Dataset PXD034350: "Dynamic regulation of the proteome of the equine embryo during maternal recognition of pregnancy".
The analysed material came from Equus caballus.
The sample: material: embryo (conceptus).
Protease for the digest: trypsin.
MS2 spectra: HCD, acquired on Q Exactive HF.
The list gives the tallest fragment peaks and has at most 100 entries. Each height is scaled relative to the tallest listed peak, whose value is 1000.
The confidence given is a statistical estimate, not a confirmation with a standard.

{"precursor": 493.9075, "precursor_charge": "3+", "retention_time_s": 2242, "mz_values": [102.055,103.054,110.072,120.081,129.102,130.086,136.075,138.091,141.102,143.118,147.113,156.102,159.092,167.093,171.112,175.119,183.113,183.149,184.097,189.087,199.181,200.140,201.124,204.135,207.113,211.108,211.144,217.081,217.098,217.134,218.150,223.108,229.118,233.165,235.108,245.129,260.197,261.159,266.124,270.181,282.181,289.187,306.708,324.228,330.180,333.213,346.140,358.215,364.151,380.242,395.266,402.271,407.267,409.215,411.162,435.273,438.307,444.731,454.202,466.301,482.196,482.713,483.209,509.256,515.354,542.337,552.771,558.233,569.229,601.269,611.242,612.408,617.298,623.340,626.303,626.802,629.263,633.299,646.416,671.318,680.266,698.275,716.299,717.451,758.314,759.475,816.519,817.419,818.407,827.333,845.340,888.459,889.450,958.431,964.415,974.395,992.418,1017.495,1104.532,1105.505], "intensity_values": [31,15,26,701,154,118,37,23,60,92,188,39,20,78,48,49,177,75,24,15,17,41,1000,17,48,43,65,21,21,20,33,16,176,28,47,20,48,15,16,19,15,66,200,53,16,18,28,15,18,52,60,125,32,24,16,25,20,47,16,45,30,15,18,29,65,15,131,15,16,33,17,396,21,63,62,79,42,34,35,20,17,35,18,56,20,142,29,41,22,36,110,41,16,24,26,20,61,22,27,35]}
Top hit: DLFSEAH[+57.0215]SEFLK (90%)
Mods: carbamidomethylation on H7 | Monoisotopic mass: 1478.7042 Da | Error: -2.4 ppm | Backbone bonds with an ion: 9 of 11 | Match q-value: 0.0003 | Precursor neutral mass: 1478.701 Da | Order taken from the database: D1-L2, S8-E9
Fragment matches:
ion	m/z
immonium E	102.06
immonium H	110.07
immonium F	120.08
y1-H2O	129.10
y1-NH3	130.09
y1	147.11
SE-CO internal	189.09
a2	201.12
y3 2+	204.14
FS-CO internal	207.11
b2-H2O	211.11
SE internal	217.08
FS-H2O internal	217.10
b2	229.12
LF-CO internal	233.17
FS internal	235.11
y2	260.20
LF internal	261.16
AH[+57.0215] internal	266.12
FSE-H2O internal	346.14
FSE internal	364.15
y3	407.27
y6 2+	409.22
H[+57.0215]SE internal	411.16
y7 2+	444.73
SEAH[+57.0215] internal	482.20
y8 2+	509.26
y9 2+	552.77
H[+57.0215]SEF internal	558.23
y10-H2O 2+	617.30
y5	623.34
y10 2+	626.30
y10 2+ iso1	626.80
y6	817.42
y7	888.46
y8	1017.50
y9	1104.53